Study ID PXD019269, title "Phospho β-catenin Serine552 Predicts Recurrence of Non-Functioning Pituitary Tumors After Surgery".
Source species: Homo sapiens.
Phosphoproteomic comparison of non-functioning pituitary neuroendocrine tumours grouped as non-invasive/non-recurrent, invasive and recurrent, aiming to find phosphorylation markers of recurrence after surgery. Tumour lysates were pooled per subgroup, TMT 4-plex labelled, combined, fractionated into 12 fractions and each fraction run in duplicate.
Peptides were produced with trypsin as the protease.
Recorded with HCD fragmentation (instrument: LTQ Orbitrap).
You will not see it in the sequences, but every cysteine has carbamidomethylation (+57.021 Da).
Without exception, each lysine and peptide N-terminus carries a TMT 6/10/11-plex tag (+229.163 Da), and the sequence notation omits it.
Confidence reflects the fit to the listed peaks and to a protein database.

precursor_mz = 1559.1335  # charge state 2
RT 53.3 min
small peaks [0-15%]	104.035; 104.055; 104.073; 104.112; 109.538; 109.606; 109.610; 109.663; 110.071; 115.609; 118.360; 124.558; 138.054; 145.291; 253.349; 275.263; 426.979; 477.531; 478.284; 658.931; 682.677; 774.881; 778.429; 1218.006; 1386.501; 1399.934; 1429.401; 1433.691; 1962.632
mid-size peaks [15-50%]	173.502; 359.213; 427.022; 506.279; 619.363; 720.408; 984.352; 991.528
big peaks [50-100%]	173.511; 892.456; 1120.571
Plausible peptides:
#1 EFITGDVEPTDAESEWHS[+79.9663]ENEEEE (prob. 85%)
#2 EFITGDVEPTDAES[+79.9663]EWHSENEEEE (prob. 5%)
Modifications: phosphorylation on S18 | Molecular formula: C126[13C]4H187N29[15N]O57P | Monoisotopic mass: 3116.2499 Da | Error: +0.8 ppm | Share of listed intensity explained: 57% | Bond coverage: 8 of 23 | Species: Homo sapiens | Residues whose order the peaks leave open: G5-D6, P9-D11, A12-E24
Interpreted peaks (first sequence):
* 892.46 = b6
* 1120.57 = b8
* 984.35 = y8-H3PO4
* 619.36 = b3
* 991.53 = b7
* 359.21 = b1
* 506.28 = b2
* 720.41 = b4
* 1433.69 = b11
* 478.28 = a2
* 110.07 = imm H
* 1386.50 = y11-H3PO4